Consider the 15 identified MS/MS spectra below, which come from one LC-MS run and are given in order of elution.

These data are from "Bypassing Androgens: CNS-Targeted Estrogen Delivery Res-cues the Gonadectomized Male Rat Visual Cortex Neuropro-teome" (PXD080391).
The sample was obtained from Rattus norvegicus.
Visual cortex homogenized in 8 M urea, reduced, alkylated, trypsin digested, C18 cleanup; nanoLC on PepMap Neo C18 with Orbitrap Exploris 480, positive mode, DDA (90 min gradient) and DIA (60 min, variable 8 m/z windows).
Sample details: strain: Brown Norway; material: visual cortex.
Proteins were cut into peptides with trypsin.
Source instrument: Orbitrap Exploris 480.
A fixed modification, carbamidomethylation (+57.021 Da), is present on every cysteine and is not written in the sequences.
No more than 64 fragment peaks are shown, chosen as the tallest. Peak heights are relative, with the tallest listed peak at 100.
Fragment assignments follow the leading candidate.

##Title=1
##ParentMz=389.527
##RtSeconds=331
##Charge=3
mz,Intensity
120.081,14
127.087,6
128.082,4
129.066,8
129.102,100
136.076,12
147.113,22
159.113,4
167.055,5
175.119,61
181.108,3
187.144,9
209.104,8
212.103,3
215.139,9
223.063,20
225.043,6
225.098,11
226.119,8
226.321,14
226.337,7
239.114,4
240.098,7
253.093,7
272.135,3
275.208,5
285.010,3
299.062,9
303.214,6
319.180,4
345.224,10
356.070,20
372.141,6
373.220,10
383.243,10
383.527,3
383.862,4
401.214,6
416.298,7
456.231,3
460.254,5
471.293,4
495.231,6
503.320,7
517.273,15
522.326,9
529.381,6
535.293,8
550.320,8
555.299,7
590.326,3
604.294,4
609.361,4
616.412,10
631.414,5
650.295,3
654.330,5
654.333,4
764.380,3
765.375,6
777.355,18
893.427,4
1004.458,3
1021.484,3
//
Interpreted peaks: 175.119 is y(1); 517.273 is y(5); 373.220 is y(3); 240.098 is b(2)-NH3; 495.231 is b(4)-H2O; 460.254 is y(4); 893.427 is y(8)-NH3; 239.114 is b(2)-H2O; 654.333 is y(6); 383.862 is precursor-H2O³⁺ isotope; 764.380 is y(7)-H2O; 383.527 is precursor-H2O³⁺; 650.295 is b(5); 1021.484 is y(9)-NH3
Assignment: QQQQHGSPTR
P(correct): 0.99
Also possible: none in contention
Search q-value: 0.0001 | Organism: Rattus norvegicus

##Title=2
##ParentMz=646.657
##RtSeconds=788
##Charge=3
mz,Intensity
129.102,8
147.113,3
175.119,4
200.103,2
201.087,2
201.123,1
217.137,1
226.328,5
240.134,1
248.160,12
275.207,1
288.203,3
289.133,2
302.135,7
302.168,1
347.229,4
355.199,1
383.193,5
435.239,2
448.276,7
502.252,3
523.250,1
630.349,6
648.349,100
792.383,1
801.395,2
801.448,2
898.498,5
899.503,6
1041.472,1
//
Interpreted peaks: 129.102 is y(1)-H2O; 898.498 is y(9); 147.113 is y(1); 200.103 is b(2); 801.448 is y(8); 275.207 is y(2)
Assignment: AQEKSEHTEPPAAADTKK
P(correct): 0.90
Also possible: none in contention
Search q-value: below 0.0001 | Organism: Rattus norvegicus

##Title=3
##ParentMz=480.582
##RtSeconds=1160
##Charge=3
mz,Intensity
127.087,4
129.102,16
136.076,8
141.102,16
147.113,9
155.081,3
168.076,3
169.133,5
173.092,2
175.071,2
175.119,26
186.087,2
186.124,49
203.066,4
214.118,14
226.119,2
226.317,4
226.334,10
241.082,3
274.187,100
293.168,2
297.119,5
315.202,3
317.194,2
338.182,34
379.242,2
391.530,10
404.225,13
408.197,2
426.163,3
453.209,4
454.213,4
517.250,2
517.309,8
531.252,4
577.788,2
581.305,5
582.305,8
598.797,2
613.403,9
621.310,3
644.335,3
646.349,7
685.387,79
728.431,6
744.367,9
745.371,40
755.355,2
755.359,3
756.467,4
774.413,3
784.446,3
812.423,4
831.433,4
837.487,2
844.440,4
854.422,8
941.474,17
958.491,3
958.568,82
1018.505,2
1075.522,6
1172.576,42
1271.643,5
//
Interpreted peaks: 1172.576 is y(11); 175.119 is y(1); 141.102 is a(2); 404.225 is b(5)-H2O; 391.530 is y(11)³⁺; 1075.522 is y(10); 1271.643 is y(12); 1018.505 is y(9); 577.788 is y(11)-H2O²⁺
Assignment: APVPGAQNSSEARR
P(correct): 0.90
Also possible: none in contention
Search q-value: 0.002 | Organism: Rattus norvegicus

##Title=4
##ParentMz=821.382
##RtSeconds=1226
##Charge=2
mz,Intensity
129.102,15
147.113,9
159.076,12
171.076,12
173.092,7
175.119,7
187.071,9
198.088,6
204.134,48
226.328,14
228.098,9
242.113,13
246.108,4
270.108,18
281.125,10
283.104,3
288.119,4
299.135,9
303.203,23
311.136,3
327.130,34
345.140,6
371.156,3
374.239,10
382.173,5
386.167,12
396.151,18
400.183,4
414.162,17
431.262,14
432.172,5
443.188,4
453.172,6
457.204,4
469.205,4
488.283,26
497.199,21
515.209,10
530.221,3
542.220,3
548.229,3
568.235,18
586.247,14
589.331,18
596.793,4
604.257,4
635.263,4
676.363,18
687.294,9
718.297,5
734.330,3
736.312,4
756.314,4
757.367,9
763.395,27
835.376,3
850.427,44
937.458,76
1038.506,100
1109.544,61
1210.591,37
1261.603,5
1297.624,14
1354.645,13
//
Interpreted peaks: 1038.506 is y(12); 937.458 is y(11); 1109.544 is y(13); 204.134 is y(2); 850.427 is y(10); 1210.591 is y(14); 327.130 is b(4)-H2O; 763.395 is y(9); 488.283 is y(6); 303.203 is y(3); 589.331 is y(7); 270.108 is b(3)-H2O; 676.363 is y(8); 414.162 is b(5)-H2O; 129.102 is y(1)-H2O; 1297.624 is y(15); 431.262 is y(5); 586.247 is b(7)-H2O; 1354.645 is y(16); 159.076 is a(2); 515.209 is b(6)-H2O; 374.239 is y(4); 147.113 is y(1); 228.098 is int. TGS-H2O; 687.294 is b(8)-H2O; 187.071 is b(2); 173.092 is int. TA; 345.140 is b(4); 432.172 is b(5); 604.257 is b(7); 596.793 is y(14)-H2O²⁺; 246.108 is int. TGS; 288.119 is b(3)
Assignment: EGTGSTATSSSSTGGAVGK
P(correct): 0.99
Also possible: none in contention
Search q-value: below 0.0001

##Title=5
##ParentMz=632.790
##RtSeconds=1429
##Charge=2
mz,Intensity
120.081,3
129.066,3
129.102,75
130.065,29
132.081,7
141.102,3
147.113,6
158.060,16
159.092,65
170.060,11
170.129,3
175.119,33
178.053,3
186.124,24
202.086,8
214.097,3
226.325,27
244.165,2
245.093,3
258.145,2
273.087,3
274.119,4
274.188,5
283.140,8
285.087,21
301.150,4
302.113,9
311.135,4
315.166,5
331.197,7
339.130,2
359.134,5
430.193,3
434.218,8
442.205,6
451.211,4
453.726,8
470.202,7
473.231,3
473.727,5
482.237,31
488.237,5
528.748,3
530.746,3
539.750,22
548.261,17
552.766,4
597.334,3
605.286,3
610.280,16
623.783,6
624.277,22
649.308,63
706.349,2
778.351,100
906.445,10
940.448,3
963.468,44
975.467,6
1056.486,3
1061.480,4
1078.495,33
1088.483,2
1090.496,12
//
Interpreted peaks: 778.351 is y(6); 159.092 is imm. W; 649.308 is y(5); 963.468 is y(8); 175.119 is y(1); 1078.495 is y(9); 482.237 is y(8)²⁺; 186.124 is int. GK; 624.277 is precursor-NH3²⁺; 539.750 is y(9)²⁺; 548.261 is y(4); 906.445 is y(7); 302.113 is b(2); 453.726 is y(7)²⁺; 434.218 is y(3); 470.202 is b(4)-NH3; 623.783 is precursor-H2O²⁺; 274.188 is y(2); 315.166 is int. GKE; 359.134 is b(3); 473.727 is y(8)-NH3²⁺; 301.150 is int. DGK; 274.119 is a(2); 430.193 is int. DGKE; 473.231 is y(8)-H2O²⁺; 530.746 is y(9)-H2O²⁺; 258.145 is int. KE
Assignment: WDGKETNCVR
P(correct): 0.99
Also possible: none in contention
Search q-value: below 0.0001 | Organism: Rattus norvegicus

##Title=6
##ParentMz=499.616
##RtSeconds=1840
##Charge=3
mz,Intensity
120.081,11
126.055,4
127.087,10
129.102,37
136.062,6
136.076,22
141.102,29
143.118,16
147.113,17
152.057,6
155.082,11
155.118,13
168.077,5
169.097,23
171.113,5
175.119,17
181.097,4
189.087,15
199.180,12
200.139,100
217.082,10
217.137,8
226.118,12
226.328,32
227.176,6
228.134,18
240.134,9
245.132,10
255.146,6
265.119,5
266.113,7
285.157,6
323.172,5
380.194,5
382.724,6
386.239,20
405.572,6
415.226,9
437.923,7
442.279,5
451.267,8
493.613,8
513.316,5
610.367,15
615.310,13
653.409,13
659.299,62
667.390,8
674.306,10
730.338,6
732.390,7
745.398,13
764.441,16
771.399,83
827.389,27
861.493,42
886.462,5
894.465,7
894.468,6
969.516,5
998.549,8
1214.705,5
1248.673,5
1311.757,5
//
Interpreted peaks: 861.493 is y(9); 175.119 is y(1); 764.441 is y(8); 610.367 is y(6); 667.390 is y(7); 493.613 is precursor-H2O³⁺; 266.113 is b(3)-NH3; 437.923 is y(13)³⁺; 382.724 is y(8)²⁺; 255.146 is a(3); 405.572 is y(12)³⁺; 168.077 is b(2)-H2O; 1311.757 is y(13); 513.316 is y(5); 1214.705 is y(12); 442.279 is y(4); 380.194 is b(4)
Assignment: QGPPQKPPGPAGPIR
P(correct): 0.99
Also possible: none in contention
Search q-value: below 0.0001 | Organism: Rattus norvegicus
Further peaks fit a co-eluting peptide: NIGVDNPAAK, charge 2, m/z 499.77; its peaks: 147.113 is y(1); 228.134 is b(2); 285.157 is b(3); 386.239 is y(4); 615.310 is y(6); 771.399 is y(8)

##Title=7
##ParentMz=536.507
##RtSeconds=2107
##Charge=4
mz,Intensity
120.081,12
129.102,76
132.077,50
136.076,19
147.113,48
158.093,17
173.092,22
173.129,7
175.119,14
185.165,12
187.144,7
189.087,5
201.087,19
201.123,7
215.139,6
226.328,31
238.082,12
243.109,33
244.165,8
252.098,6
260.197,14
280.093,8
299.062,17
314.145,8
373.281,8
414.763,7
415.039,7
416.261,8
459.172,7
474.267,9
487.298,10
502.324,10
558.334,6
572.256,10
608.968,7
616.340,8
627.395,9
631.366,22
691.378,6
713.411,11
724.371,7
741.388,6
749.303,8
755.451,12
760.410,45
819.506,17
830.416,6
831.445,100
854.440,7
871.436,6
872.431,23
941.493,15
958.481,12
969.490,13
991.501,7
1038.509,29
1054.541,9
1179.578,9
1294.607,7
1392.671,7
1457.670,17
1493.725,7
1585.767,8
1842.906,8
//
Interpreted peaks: 129.102 is y(1)-H2O; 147.113 is y(1); 136.076 is imm. Y; 158.093 is a(2); 1457.670 is y(11); 1179.578 is y(9); 1842.906 is y(15); 1585.767 is y(12); 1294.607 is y(10); 854.440 is y(6); 991.501 is y(7); 691.378 is y(5)
Assignment: NADGTVKYDSTHYKETWK
P(correct): 0.99
Also possible: none in contention
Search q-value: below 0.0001 | Organism: Rattus norvegicus
Further peaks fit a co-eluting peptide: QPSEEEIIK, charge 2, m/z 536.78; its peaks: 260.197 is y(2); 373.281 is y(3); 502.324 is y(4); 631.366 is y(5); 760.410 is y(6)

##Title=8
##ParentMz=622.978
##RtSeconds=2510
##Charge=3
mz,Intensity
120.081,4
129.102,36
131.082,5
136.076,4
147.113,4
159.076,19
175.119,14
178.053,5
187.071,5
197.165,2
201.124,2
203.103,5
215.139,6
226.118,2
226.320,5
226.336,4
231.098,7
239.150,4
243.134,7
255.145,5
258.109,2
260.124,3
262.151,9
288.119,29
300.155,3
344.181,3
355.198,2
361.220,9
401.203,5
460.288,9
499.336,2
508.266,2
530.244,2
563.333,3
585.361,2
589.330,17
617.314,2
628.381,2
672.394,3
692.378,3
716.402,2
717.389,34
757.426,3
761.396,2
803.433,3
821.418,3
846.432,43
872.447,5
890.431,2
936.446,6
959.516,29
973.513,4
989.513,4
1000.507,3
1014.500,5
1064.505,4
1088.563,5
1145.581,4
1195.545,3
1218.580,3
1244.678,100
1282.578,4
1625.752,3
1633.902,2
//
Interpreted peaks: 175.119 is y(1); 936.446 is y(7); 872.447 is y(7)-CH4SO; 1282.578 is y(10); 1064.505 is y(8); 672.394 is b(6); 821.418 is y(6); 563.333 is y(4); 1625.752 is y(13); 1218.580 is y(10)-CH4SO; 692.378 is y(5); 803.433 is b(7); 757.426 is y(6)-CH4SO; 1195.545 is y(9); 1000.507 is y(8)-CH4SO; 585.361 is b(5); 499.336 is y(4)-CH4SO; 628.381 is y(5)-CH4SO
Assignment: KLTELSMQDEELM(ox)KR
P(correct): 0.90
Also possible: none in contention
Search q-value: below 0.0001 | Organism: Rattus norvegicus
Further peaks fit a co-eluting peptide: TGELEQEVVSR, charge 2, m/z 623.82; its peaks: 159.076 is b(2); 262.151 is y(2); 288.119 is b(3); 361.220 is y(3); 401.203 is b(4); 460.288 is y(4); 530.244 is b(5); 589.330 is y(5); 717.389 is y(6); 846.432 is y(7); 959.516 is y(8); 1088.563 is y(9); 1145.581 is y(10)

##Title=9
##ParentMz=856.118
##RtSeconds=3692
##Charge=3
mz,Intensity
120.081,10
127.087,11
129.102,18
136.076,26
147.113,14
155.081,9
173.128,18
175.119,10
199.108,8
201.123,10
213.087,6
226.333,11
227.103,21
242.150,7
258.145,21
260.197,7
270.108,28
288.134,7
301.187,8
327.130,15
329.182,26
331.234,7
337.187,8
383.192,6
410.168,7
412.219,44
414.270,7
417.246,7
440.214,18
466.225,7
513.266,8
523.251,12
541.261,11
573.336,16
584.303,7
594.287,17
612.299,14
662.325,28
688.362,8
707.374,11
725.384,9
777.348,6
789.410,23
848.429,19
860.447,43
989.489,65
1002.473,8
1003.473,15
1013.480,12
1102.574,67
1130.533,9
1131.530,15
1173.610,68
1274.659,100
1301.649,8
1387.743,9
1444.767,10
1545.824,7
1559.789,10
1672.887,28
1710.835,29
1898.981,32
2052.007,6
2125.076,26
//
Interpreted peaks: 1898.981 is y(19); 1672.887 is y(17); 329.182 is b(4); 2125.076 is y(21); 789.410 is y(24)³⁺; 258.145 is b(3); 173.128 is a(2); 129.102 is y(1)-H2O; 147.113 is y(1); 201.123 is b(2); 301.187 is a(4); 242.150 is int. IGA; 417.246 is y(4)
Assignment: SIGALPEPEPSASTSQKDLAAVAAQK
P(correct): 0.90
Also possible: none in contention
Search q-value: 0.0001 | Organism: Rattus norvegicus

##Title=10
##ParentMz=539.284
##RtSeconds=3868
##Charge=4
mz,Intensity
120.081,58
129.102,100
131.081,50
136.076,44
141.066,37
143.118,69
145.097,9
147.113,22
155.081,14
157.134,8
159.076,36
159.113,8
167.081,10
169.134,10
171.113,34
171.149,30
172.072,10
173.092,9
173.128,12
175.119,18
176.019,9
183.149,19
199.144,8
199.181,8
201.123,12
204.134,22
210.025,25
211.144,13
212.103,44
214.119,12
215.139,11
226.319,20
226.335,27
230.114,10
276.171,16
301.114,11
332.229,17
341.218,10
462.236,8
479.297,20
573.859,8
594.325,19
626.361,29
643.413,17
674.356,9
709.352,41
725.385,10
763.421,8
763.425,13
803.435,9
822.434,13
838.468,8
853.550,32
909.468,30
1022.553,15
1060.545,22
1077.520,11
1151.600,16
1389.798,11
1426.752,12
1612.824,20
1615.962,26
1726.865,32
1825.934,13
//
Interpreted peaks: 129.102 is y(1)-H2O; 120.081 is imm. F; 131.081 is a(2); 212.103 is b(3)-H2O; 709.352 is y(6); 141.066 is b(2)-H2O; 159.076 is b(2); 1726.865 is y(15); 909.468 is y(8); 147.113 is y(1); 204.134 is y(2); 1612.824 is y(14); 479.297 is y(4); 594.325 is y(5); 332.229 is y(3); 1151.600 is y(10); 1022.553 is y(9); 1825.934 is y(16); 822.434 is y(7); 1426.752 is y(12); 301.114 is int. NGE; 230.114 is b(3); 462.236 is int. GEFK
Assignment: GTAVVNGEFKELSLDDFKGK
P(correct): 0.99
Also possible: none in contention
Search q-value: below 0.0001 | Organism: Rattus norvegicus

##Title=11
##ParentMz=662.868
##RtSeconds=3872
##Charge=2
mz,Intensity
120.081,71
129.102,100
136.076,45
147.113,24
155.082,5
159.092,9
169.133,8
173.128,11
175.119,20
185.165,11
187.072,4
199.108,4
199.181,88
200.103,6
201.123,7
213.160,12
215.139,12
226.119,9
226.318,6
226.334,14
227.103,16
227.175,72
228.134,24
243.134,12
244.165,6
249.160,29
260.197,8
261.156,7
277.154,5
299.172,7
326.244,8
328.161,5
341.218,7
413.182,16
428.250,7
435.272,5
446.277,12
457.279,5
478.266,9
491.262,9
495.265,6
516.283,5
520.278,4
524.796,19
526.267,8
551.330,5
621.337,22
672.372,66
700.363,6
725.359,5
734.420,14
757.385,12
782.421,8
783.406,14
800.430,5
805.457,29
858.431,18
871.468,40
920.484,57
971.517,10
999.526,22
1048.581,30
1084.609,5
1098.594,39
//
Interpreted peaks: 120.081 is imm. F; 920.484 is y(8); 136.076 is imm. Y; 1048.581 is y(9); 249.160 is a(2); 805.457 is y(7); 621.337 is y(5); 175.119 is y(1); 524.796 is y(9)²⁺; 734.420 is y(6); 428.250 is int. LKDA; 277.154 is b(2); 435.272 is y(3); 516.283 is y(9)-NH3²⁺; 520.278 is b(4)
Assignment: YLKDAIGEFIR
P(correct): 0.99
Also possible: none in contention
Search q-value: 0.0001 | Organism: Rattus norvegicus
Further peaks fit a co-eluting peptide: IIVQAQPEWLK, charge 2, m/z 662.89; its peaks: 147.113 is y(1); 227.175 is b(2); 260.197 is y(2); 326.244 is b(3); 446.277 is y(3); 672.372 is y(5); 800.430 is y(6); 871.468 is y(7); 999.526 is y(8); 1098.594 is y(9)

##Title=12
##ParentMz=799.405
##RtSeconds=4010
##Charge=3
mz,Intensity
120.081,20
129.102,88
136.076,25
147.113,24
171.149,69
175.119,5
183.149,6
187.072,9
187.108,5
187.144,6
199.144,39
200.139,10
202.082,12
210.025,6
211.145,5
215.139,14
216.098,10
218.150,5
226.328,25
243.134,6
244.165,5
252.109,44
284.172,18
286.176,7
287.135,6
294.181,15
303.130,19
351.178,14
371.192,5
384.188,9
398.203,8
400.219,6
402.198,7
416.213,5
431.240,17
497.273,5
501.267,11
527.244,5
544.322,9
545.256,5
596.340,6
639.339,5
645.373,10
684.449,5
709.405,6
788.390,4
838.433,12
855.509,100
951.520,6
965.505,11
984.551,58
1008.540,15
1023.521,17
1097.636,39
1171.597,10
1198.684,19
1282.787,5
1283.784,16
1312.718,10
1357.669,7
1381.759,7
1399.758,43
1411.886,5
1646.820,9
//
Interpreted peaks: 129.102 is y(1)-H2O; 252.109 is b(2); 136.076 is imm. Y; 147.113 is y(1); 120.081 is imm. F; 1023.521 is y(17)²⁺; 294.181 is y(2); 351.178 is b(3); 1646.820 is y(13)
Assignment: NHVSQAIYLLANRDESYQFK
P(correct): 0.90
Also possible: none in contention
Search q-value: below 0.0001
Further peaks fit a co-eluting peptide: VVSNTIEPLTLFHK, charge 2, m/z 799.45; its peaks: 199.144 is b(2); 284.172 is y(2); 286.176 is b(3); 400.219 is b(4); 431.240 is y(3); 501.267 is b(5); 544.322 is y(4); 645.373 is y(5); 855.509 is y(7); 984.551 is y(8); 1097.636 is y(9); 1198.684 is y(10); 1399.758 is y(12)

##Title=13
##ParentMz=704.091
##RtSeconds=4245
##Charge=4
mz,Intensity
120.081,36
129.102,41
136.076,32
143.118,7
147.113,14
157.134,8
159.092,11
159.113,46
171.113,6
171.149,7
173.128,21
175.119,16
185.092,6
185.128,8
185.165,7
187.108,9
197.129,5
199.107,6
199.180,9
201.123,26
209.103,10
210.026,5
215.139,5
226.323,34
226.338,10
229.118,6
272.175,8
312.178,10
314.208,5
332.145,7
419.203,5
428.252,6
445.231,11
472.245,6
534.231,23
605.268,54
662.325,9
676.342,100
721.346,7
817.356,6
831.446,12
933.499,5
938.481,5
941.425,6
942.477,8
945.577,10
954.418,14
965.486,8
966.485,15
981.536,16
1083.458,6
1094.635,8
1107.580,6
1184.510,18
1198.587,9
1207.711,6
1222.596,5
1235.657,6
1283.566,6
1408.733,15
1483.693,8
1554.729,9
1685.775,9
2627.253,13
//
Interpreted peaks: 159.113 is a(2); 120.081 is imm. F; 1184.510 is y(10); 175.119 is y(1); 954.418 is y(8); 2627.253 is y(23); 1554.729 is y(14); 187.108 is b(2); 1685.775 is y(15); 1483.693 is y(13); 817.356 is y(7); 1083.458 is y(9); 1283.566 is y(11); 314.208 is int. LVT
Assignment: SVPLRGFDQQMASLVTEHMESHGTR
P(correct): 0.90
Also possible: none in contention
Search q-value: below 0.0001 | Organism: Rattus norvegicus

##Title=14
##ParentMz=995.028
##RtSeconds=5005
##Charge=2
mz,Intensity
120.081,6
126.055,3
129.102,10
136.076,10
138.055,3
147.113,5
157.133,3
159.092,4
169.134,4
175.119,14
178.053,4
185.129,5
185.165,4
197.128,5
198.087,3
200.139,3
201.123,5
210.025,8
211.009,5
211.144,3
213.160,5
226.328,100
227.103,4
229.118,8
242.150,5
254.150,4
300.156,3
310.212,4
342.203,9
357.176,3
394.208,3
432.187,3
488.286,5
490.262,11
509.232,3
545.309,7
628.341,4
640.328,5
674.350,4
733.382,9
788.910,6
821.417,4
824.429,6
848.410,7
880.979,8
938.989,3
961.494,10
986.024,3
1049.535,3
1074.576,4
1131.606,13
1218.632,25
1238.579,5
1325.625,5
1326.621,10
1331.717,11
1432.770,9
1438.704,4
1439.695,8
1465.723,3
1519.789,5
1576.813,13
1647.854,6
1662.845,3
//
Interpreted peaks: 1218.632 is y(11); 175.119 is y(1); 1131.606 is y(10); 1576.813 is y(15); 490.262 is y(4); 1331.717 is y(12); 961.494 is y(8); 342.203 is b(3); 733.382 is y(6); 1432.770 is y(13); 229.118 is b(2); 880.979 is y(17)²⁺; 848.410 is y(7); 824.429 is y(16)²⁺; 788.910 is y(15)²⁺; 1647.854 is y(16); 1519.789 is y(14); 201.123 is a(2); 242.150 is int. LAG; 640.328 is b(7)-H2O; 1074.576 is y(9); 300.156 is int. DLA; 986.024 is precursor-H2O²⁺; 357.176 is int. DLAG
Assignment: IDLAGSTLSGILDKDLSDR
P(correct): 0.99
Also possible: none in contention
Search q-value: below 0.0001 | Organism: Rattus norvegicus

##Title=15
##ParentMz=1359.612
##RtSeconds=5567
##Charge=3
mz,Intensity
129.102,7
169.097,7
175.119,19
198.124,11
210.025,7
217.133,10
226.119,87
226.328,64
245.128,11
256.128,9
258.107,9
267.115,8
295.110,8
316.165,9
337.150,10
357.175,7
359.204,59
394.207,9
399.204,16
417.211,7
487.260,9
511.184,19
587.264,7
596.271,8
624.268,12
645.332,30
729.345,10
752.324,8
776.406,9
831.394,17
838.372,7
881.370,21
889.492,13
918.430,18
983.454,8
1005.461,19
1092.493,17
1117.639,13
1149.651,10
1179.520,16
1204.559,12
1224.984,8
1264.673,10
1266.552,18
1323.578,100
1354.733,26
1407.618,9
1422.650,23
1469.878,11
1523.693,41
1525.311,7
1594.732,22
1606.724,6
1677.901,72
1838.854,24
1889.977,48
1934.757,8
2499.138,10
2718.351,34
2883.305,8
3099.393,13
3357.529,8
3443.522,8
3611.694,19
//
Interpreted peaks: 1323.578 is y(14); 226.119 is int. QP; 359.204 is y(3); 1523.693 is y(16); 645.332 is y(6); 1838.854 is y(19); 1422.650 is y(15); 1594.732 is y(17); 881.370 is b(7); 511.184 is b(4); 175.119 is y(1); 1005.461 is y(10); 918.430 is y(9); 1266.552 is y(13); 831.394 is y(8); 1092.493 is y(11); 1179.520 is y(12); 3099.393 is y(31); 624.268 is b(5); 198.124 is int. QP-CO; 245.128 is y(2)-NH3; 487.260 is y(4); 258.107 is int. QE; 316.165 is int. PFA; 1407.618 is b(12); 596.271 is a(5); 752.324 is b(6); 267.115 is a(2); 295.110 is b(2); 357.175 is int. DIQ; 417.211 is int. PFAT; 1606.724 is b(14)
Assignment: MYTDIQEPMLNAAQEQFGGNPFATVGSSSSSGEGTQPSR
P(correct): 0.99
Also possible: none in contention
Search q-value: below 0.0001 | Organism: Rattus norvegicus